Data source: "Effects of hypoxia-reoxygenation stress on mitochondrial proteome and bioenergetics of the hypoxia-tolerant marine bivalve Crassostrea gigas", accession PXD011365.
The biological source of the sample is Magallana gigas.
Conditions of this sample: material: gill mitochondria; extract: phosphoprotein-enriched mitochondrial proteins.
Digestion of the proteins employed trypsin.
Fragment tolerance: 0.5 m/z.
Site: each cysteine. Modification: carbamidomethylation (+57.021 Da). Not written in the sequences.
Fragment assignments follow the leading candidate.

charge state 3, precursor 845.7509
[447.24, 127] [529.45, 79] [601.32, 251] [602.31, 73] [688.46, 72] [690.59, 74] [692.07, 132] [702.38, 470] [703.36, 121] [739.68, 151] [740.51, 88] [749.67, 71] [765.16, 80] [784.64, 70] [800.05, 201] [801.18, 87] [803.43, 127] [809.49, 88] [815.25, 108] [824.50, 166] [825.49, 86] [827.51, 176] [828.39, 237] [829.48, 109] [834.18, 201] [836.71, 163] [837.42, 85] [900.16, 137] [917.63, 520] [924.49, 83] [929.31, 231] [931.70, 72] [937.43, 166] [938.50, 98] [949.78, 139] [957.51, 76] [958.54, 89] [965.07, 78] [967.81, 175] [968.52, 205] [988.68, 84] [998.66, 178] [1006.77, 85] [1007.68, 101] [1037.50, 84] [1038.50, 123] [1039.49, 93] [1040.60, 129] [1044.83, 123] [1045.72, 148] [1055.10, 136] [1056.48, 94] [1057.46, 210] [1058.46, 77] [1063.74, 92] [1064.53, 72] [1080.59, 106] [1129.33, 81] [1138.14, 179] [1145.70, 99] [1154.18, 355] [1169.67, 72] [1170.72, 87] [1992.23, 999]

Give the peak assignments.
- 601.32: y5
- 702.38: y6 +T
- 815.25: y7 +I
- 929.31: y8 +N
- 1057.46: y9 +Q
- 529.45: y9++
- 749.67: y13++
- 800.05: y14++ +T
- 949.78: y16++ +WI
- 1063.74: y18++ +ID
- 1129.33: y19++ +M
- 824.50: b6
- 937.43: b7 +I
- 1038.50: b8 +T
- 690.59: b11++ +NQV
- 739.68: b12++ +V
- 917.63: b15++ +QNI
- 967.81: b16++ +T
- 1040.60: y9-NH3
- 602.31: y5 13C
- 703.36: y6 13C
- 825.49: b6 13C
- 938.50: b7 13C
- 1039.49: b8 13C
- 1058.46: y9 13C

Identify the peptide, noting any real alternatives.
DYMIDWITNQVVQNITPDLEK (prob. 0.99)